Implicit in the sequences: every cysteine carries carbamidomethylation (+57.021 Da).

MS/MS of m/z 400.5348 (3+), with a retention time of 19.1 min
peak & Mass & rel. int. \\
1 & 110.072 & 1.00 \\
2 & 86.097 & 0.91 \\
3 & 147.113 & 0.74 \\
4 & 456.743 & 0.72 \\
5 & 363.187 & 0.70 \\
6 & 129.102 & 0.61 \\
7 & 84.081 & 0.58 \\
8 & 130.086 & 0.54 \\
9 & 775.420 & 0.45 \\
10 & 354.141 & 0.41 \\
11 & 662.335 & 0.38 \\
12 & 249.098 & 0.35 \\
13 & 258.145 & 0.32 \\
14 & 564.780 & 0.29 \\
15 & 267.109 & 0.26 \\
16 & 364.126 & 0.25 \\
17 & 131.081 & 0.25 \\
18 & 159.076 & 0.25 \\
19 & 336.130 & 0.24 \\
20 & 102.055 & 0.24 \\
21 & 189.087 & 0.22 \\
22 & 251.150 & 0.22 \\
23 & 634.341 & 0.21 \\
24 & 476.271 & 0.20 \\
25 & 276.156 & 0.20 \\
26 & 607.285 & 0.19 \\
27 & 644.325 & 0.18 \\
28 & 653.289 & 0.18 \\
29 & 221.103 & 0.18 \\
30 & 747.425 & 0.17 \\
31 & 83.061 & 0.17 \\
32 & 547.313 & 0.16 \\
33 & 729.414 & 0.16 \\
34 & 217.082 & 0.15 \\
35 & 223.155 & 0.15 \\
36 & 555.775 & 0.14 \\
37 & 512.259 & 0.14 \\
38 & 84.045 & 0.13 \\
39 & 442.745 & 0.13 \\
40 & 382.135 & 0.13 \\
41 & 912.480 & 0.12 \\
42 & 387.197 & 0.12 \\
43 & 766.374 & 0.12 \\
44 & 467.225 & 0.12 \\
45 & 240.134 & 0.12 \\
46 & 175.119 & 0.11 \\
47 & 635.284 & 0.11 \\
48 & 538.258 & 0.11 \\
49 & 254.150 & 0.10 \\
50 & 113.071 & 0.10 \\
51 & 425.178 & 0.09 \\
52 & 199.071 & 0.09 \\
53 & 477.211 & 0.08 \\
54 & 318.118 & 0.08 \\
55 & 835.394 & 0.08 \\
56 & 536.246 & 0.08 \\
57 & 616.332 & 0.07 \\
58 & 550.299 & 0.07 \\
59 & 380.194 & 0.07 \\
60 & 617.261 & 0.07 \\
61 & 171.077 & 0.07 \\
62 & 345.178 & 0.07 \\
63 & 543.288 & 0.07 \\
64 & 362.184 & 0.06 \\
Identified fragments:
m/z 84.05: imm. E-H2O
m/z 84.08: imm. K-NH3
m/z 86.10: imm. L/I
m/z 102.06: imm. E
m/z 110.07: imm. H
m/z 129.10: y1-H2O
m/z 130.09: y1-NH3
m/z 131.08: a2
m/z 147.11: y1
m/z 159.08: b2
m/z 189.09: SE-CO internal
m/z 199.07: SE-H2O internal
m/z 217.08: SE internal
m/z 223.16: HL-CO internal
m/z 249.10: EH-H2O internal
m/z 251.15: HL internal
m/z 258.15: y2-H2O
m/z 267.11: EH internal
m/z 276.16: y2
m/z 336.13: SEH-H2O internal
m/z 345.18: y3-H2O
m/z 354.14: SEH internal
m/z 362.18: EHL-H2O internal
m/z 363.19: y3
m/z 380.19: EHL internal
m/z 425.18: b4
m/z 456.74: y8++
m/z 467.23: SEHL internal
m/z 476.27: y4
m/z 512.26: y9-H2O++
m/z 538.26: b5
m/z 547.31: y5
m/z 555.78: y10-H2O++
m/z 564.78: y10++
m/z 635.28: b6-H2O
m/z 644.33: y6-H2O
m/z 653.29: b6
m/z 662.34: y6
m/z 775.42: y7
m/z 912.48: y8
Possible identities: {"ASEHLS[+27.9949]ALSEK": "90%"}
Calculated mass: 1198.5830 Da; Intensity explained: 81%; From protein: Apolipoprotein A-I (APOA1, A0A452S0P0); Residues: 219-229; Measured neutral mass: 1198.583 Da

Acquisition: Sample source (organism): Ursus arctos arctos. Experimental condition: material: blood plasma (EDTA); extract: 50K MWCO filter permeate. For digestion, trypsin was used. Recorded with HCD fragmentation (instrument: Q Exactive HF).